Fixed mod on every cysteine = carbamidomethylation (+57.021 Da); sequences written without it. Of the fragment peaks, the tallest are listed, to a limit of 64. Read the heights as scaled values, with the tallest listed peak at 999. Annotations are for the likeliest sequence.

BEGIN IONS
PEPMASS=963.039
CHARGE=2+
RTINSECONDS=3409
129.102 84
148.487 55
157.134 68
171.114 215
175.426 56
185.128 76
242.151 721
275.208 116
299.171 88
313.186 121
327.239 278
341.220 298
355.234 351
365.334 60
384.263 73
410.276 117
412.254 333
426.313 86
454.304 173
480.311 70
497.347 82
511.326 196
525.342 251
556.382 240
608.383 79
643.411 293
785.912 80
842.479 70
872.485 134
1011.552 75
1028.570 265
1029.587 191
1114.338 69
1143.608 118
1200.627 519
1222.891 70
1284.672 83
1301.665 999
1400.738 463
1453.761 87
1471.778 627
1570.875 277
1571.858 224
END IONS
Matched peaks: {"y2 +KK": 275.208, "y5 +PAL": 556.382, "y6 +S": 643.411, "y8 +ND": 872.485, "y10 +GV": 1028.570, "y11 +D": 1143.608, "y12 +G": 1200.627, "y13 +T": 1301.665, "y14 +V": 1400.738, "y15 +A": 1471.778, "y16++ +V": 785.912, "y17++ +I": 842.479, "b2 +LG": 171.114, "b3 +A": 242.151, "b4 +I": 355.234, "b5 +V": 454.304, "b6 +A": 525.342, "y1-H2O": 129.102, "y10-NH3": 1011.552, "y15-H2O": 1453.761, "a4": 327.239, "a6": 497.347, "int(AI-CO)": 157.134, "int(AI)": 185.128, "int(GAIV)": 341.220, "int(PALK)": 410.276}
Ranked matches:
1. LGAIVAVTGDGVNDSPALKK (99%)
Elemental formula: C84H145N23O28
Theoretical neutral mass: 1924.0629 Da
Bonds covered: 13 of 19
Neutral mass: 1924.063 Da

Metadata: The proteins were cleaved with trypsin. The mass spectrometer used for acquisition was Q Exactive HF.